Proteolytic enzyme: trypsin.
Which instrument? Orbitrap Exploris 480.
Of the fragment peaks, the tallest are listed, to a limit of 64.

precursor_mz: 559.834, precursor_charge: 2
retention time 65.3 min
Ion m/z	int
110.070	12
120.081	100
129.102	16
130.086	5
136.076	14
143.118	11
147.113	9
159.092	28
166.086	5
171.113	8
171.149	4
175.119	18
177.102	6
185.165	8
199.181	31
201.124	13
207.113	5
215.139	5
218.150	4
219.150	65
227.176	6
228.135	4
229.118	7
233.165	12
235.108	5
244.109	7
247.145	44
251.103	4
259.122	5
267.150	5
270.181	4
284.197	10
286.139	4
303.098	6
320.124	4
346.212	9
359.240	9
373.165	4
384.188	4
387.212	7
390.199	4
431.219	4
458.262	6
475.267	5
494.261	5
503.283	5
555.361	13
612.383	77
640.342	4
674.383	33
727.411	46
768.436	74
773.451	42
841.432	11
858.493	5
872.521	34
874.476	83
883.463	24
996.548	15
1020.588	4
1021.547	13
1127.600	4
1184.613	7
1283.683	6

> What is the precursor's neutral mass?
Neutral mass: 1117.653 Da; formula: (m/z − 1.00728) × 2.

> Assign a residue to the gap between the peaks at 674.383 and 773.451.
Difference 99.068, in line with valine (V) (residue mass 99.068).

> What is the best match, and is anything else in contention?
- VFVVISDALR [0.98]

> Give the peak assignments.
120.081 (imm. F), 175.119 (y_1), 219.150 (a_2), 247.145 (b_2), 346.212 (b_3), 359.240 (y_3), 674.383 (y_6), 773.451 (y_7), 872.521 (y_8)
Another precursor seems to contribute: VFFDGPGLIR, charge 2, m/z 560.81; its peaks: 555.361 (y_5), 612.383 (y_6), 727.411 (y_7), 874.476 (y_8), 1021.547 (y_9)